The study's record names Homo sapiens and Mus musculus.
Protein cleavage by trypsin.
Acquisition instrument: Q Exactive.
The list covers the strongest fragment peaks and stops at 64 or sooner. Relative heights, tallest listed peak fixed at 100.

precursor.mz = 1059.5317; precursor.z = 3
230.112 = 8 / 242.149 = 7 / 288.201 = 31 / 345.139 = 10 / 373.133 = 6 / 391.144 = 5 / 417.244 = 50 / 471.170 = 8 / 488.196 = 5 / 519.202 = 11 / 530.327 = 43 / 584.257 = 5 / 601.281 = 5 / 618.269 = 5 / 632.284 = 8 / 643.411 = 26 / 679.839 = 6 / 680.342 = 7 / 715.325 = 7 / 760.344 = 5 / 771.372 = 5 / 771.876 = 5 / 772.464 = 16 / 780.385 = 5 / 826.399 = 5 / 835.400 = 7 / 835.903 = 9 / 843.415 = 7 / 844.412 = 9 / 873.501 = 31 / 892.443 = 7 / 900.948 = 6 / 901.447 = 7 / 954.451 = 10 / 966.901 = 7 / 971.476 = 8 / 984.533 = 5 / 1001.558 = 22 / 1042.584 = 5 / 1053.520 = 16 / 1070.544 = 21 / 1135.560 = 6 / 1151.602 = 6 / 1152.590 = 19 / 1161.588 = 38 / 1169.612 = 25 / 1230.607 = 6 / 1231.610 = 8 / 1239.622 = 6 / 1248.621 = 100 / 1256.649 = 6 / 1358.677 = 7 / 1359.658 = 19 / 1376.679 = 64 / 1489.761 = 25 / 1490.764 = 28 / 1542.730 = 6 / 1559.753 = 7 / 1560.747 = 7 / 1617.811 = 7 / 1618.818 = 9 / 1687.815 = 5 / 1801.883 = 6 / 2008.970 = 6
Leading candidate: QTEELNKQVVSSSEQLQSC(+57.02)QTEIIELR (prob. 99%)
Mods: carbamidomethylation on C19
Formula: C131H222N38O51S
Monoisotopic mass: 3175.5667 Da
Cleavages seen: 20 of 26
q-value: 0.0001
Order not fixed by the main ion series: Q1-T2, S12-E14, T21-E22, L26-R27
Labelled peaks: b2 (230.112) | QL internal (242.149) | y2 (288.201) | SEQ internal (345.139) | SSSE internal (391.144) | y3 (417.244) | b4-17 (471.170) | b4 (488.196) | y4 (530.327) | b5-17 (584.257) | b5 (601.281) | y5 (643.411) | y11-18^2 (679.839) | y11-18^2 isotope (680.342) | b6 (715.325) | b14-18^2 (771.372) | b14-18^2 isotope (771.876) | b14^2 (780.385) | b15-18^2 (835.400) | b15-18^2 isotope (835.903) | b7 (843.415) | b15^2 (844.412) | y7 (873.501) | b16-17^2 (892.443) | b16^2 (900.948) | b16^2 isotope (901.447) | b8-17 (954.451) | b8 (971.476) | y8-17 (984.533) | y8 (1001.558) | precursor-18^3 (1053.520) | b9 (1070.544) | b10-18 (1151.602) | b10-17 (1152.590) | y9 (1161.588) | b10 (1169.612) | y10-18 (1230.607) | y10-18 isotope (1231.610) | b11-17 (1239.622) | y10 (1248.621) | b11 (1256.649) | y11-18 (1358.677) | y11-17 (1359.658) | y11 (1376.679) | y12 (1489.761) | y12 isotope (1490.764) | b14-17 (1542.730) | b14 (1559.753) | b14 isotope (1560.747) | y13 (1617.811) | y13 isotope (1618.818) | b15 (1687.815)